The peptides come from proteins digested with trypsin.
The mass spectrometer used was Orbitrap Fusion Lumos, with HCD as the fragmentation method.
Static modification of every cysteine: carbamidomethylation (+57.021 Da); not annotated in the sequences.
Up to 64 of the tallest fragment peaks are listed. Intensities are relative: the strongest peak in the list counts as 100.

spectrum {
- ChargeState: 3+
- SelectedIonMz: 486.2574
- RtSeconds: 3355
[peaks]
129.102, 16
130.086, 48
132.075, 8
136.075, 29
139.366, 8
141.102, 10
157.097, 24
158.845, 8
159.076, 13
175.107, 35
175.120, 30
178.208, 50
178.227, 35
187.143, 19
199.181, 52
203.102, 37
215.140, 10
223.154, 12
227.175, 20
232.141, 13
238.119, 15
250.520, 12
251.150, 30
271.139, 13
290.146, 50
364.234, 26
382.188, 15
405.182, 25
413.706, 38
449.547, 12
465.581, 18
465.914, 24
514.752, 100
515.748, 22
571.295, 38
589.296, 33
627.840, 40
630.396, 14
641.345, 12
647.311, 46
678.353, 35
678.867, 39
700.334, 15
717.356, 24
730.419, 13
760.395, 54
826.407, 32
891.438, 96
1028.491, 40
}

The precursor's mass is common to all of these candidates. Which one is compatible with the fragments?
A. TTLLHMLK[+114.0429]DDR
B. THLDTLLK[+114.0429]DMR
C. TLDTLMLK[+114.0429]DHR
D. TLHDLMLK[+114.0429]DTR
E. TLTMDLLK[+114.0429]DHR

A (TTLLHMLK[+114.0429]DDR).

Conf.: 99%
Fragment assignments: a2 = 175.107 | y1 = 175.120 | internal TL-CO = 187.143 | internal LL-CO = 199.181 | b2 = 203.102 | internal TL = 215.140 | internal LH-CO = 223.154 | internal LL = 227.175 | internal LH = 251.150 | y2 = 290.146 | internal LLH = 364.234 | internal LHM = 382.188 | y7^2 = 514.752 | y8^2 = 571.295 | y9^2 = 627.840 | y4 = 647.311 | y10^2 = 678.353 | y5 = 760.395 | y6 = 891.438 | y7 = 1028.491